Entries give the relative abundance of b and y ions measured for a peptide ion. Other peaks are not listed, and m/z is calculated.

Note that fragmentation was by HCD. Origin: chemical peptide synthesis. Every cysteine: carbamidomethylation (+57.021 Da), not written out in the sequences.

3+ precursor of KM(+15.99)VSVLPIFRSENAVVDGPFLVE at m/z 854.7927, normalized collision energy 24
148.060/18.8 "y1"
247.129/34.4 "y2"
360.213/6.2 "y3"
604.334/6.2 "y5"
661.356/6.2 "y6"
674.391/3.1 "b6"
702.389/6.2 "b12^2+"
759.411/6.2 "b13^2+"
776.383/6.2 "y7"
794.929/12.5 "b14^2+"
844.464/78.1 "b15^2+"
875.451/6.2 "y8"
893.998/87.5 "b16^2+"
951.511/43.8 "b17^2+"
980.022/96.9 "b18^2+"
1102.083/100.0 "b20^2+"
1158.625/62.5 "b21^2+"
1159.599/18.8 "y11"
1208.159/3.1 "b22^2+"

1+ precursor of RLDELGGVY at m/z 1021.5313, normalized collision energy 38
182.081/4.0 "y1"
270.192/15.0 "b2"
385.219/100.0 "b3"
514.262/27.0 "b4"
627.346/5.0 "b5"
684.367/8.0 "b6"
741.389/13.0 "b7"
840.457/4.0 "b8"

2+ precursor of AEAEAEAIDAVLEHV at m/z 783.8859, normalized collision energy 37
201.087/100.0 "b2"
255.145/53.0 "y2"
272.124/52.0 "b3"
384.188/15.0 "y3"
401.167/16.0 "b4"
472.204/7.0 "b5"
497.272/18.0 "y4"
596.340/6.0 "y5"
601.246/2.0 "b6"
667.377/7.0 "y6"
672.284/1.0 "b7"
782.404/8.0 "y7"
895.488/6.0 "y8"
966.525/7.0 "y9"
1095.568/3.0 "y10"
1166.605/4.0 "y11"
1366.685/1.0 "y13"

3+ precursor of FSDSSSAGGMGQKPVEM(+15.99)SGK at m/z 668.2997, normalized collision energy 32
147.113/15.0 "y1"
204.134/17.0 "y2"
235.108/47.0 "b2"
291.166/29.0 "y3"
350.135/17.0 "b3"
438.202/18.0 "y4"
567.244/14.0 "y5"
604.294/7.0 "y11^2+"
661.316/41.0 "y13^2+"
696.834/33.0 "y14^2+"
740.350/49.0 "y15^2+"
763.365/100.0 "y7"
783.866/54.0 "y16^2+"
827.382/45.0 "y17^2+"
884.896/70.0 "y18^2+"
891.460/21.0 "y8"
928.412/58.0 "y19^2+"
1019.519/10.0 "y9"
1076.541/33.0 "y10"
1207.581/10.0 "y11"
1264.602/11.0 "y12"
1321.624/23.0 "y13"

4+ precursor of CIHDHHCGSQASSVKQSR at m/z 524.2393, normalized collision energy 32
259.656/13.0 "y4^2+"
274.122/13.0 "b2"
390.210/58.7 "y3"
400.666/13.0 "b6^2+"
411.181/15.2 "b3"
477.897/69.6 "y13^3+"
518.305/89.1 "y4"
523.583/67.4 "y14^3+"
526.208/32.6 "b4"
539.286/13.0 "y10^2+"
561.925/15.2 "y15^3+"
567.797/32.6 "y11^2+"
607.612/100.0 "y16^3+"
616.738/39.1 "b10^2+"
617.373/23.9 "y5"
647.812/78.3 "y12^2+"
652.256/23.9 "b11^2+"
663.267/41.3 "b5"
704.405/30.4 "y6"
716.341/28.3 "y13^2+"
784.871/17.4 "y14^2+"
791.437/30.4 "y7"
862.474/17.4 "y8"

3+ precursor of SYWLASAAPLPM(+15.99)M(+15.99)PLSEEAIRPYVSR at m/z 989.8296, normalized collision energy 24
251.103/1.1 "b2"
437.182/12.8 "b3"
550.266/6.4 "b4"
621.303/6.4 "b5"
708.335/3.2 "b6"
779.372/4.3 "b7"
850.409/9.6 "b8"
954.471/12.8 "y16^2+"
1011.013/2.1 "y17^2+"
1059.540/100.0 "y18^2+"
1060.546/51.1 "b10"
1095.058/29.8 "y19^2+"
1130.577/12.8 "y20^2+"
1174.093/19.2 "y21^2+"
1209.611/13.8 "y22^2+"
1266.153/3.2 "y23^2+"

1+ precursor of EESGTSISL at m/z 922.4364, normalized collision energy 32
132.102/4.9 "y1"
219.134/78.0 "y2"
259.092/100.0 "b2"
332.218/12.2 "y3"
346.124/61.0 "b3"
403.146/21.9 "b4"
419.250/4.9 "y4"
504.194/39.0 "b5"
591.226/51.2 "b6"
664.351/7.3 "y7"
704.310/12.2 "b7"
791.342/7.3 "b8"